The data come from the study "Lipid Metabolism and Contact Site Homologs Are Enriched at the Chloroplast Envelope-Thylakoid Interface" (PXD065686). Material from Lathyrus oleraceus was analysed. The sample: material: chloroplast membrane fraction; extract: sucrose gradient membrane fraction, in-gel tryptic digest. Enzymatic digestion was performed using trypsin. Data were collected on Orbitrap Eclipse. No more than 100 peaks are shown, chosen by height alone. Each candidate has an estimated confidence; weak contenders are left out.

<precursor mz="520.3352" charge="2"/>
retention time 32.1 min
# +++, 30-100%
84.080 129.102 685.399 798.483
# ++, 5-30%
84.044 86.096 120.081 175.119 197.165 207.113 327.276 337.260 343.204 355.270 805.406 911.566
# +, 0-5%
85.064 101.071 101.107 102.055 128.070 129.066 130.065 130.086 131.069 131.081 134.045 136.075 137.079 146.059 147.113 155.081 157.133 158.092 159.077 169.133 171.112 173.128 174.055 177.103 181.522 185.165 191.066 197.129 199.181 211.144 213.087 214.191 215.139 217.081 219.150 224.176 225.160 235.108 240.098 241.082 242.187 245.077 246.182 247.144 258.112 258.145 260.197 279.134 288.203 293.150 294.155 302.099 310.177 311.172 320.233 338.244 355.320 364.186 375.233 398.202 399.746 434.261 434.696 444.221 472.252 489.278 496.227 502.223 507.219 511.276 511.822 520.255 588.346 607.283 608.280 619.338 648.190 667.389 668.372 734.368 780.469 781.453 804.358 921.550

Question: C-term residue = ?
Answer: Arginine, R.

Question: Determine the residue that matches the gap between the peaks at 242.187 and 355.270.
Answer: Between the peaks lies a gap of 113.083, matching leucine or isoleucine (L/I), for which the residue mass is 113.084.

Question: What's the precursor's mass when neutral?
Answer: Computed: 1038.656 Da. Method: (m/z − 1.00728) × 2.

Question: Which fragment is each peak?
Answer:
175.12: y1 +R
288.20: y2 +L
375.23: y3 +S
489.28: y4 +N
588.35: y5 +V
685.40: y6 +P
343.20: y6^2
798.48: y7 +I
399.75: y7^2
911.57: y8 +I
242.19: b2 +KI
355.27: b3 +I
158.09: y1-17
472.25: y4-17
667.39: y6-18
668.37: y6-17
780.47: y7-18
781.45: y7-17
224.18: b2-18
225.16: b2-17
337.26: b3-18
338.24: b3-17
101.11: a1
214.19: a2
327.28: a3
511.82: precursor-17^2
169.13: int PV-28
197.13: int PV
211.14: int IP
311.17: int PVN
398.20: int PVNS
84.08: imm K-17
86.10: imm L/I

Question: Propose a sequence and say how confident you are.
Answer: KIIPVNSLR (0.99)

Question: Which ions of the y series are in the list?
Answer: y1, y2, y3, y4, y5, y6, y7 and y8.